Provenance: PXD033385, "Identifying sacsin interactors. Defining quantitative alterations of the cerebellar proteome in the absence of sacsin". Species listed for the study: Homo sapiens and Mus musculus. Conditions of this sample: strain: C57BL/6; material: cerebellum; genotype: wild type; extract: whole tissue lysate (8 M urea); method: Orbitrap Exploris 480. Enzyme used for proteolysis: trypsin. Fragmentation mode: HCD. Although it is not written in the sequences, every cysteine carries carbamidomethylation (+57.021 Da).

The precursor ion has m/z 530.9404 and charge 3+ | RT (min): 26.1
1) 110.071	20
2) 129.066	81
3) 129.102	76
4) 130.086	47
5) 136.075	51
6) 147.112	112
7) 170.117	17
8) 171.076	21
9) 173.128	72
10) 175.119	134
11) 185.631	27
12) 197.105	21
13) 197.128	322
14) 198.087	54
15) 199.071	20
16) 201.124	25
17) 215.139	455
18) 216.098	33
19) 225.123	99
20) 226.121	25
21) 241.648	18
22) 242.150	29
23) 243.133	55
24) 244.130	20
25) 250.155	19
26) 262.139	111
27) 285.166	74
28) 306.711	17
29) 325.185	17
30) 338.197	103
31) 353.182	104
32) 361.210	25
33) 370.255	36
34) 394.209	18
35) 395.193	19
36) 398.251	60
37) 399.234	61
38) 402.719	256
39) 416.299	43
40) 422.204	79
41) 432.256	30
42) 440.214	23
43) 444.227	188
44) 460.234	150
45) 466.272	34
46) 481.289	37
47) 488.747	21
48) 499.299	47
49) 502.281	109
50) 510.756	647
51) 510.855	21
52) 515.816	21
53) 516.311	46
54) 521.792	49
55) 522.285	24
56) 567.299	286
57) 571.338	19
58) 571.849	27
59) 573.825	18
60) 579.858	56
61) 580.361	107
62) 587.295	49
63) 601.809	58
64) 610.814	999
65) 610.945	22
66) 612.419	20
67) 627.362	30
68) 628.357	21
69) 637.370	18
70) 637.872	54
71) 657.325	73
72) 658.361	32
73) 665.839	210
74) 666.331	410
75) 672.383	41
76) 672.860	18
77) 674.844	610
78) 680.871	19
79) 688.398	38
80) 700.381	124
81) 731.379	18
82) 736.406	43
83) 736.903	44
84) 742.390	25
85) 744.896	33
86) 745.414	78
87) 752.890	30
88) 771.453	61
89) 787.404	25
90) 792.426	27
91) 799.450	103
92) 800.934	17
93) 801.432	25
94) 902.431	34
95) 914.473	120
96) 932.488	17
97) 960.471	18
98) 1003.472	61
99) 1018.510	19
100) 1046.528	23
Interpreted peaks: 173.128 is int. SI-CO | 175.119 is y1 | 198.087 is int. QS-H2O | 201.124 is int. SI | 215.139 is a2 | 216.098 is int. QS | 225.123 is b2-H2O | 242.150 is int. IQ | 243.133 is b2 | 338.197 is y6++ | 353.182 is b3-H2O | 394.209 is y7-NH3++ | 402.719 is y7++ | 432.256 is y4 | 440.214 is b4-H2O | 460.234 is y8++ | 510.756 is y9++ | 567.299 is y10++ | 601.809 is y11-H2O++ | 610.814 is y11++ | 658.361 is y6-NH3 | 665.839 is y12-H2O++ | 666.331 is y12-NH3++ | 674.844 is y12++ | 731.379 is y13++ | 787.404 is y7-NH3 | 902.431 is y8-NH3
Suggested sequence: EIQSITDESRGSIR (very high)
Molecular formula: C64H111N21O26
Calculated mass: 1589.8009 Da
Error: -1.0 ppm
Intensity explained: 58%
Neutral mass: 1589.799 Da